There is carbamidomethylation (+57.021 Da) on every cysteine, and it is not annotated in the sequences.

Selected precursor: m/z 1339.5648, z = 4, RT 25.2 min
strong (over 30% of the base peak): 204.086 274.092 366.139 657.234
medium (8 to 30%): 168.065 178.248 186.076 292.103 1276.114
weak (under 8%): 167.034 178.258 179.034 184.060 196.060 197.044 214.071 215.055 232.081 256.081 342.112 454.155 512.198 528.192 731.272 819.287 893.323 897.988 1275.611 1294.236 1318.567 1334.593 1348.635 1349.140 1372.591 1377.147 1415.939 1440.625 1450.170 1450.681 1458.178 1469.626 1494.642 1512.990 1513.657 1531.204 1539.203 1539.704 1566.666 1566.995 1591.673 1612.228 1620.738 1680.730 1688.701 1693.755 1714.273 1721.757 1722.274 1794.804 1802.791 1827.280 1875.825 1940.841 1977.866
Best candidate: unknown
Observed mass: 5354.230 Da

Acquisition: Organism: Homo sapiens. Conditions of this sample: material: blood plasma IgG; clinical group: healthy control. Protein digestion was performed with trypsin. The instrument in this experiment was Orbitrap Fusion Lumos; ions were fragmented by HCD.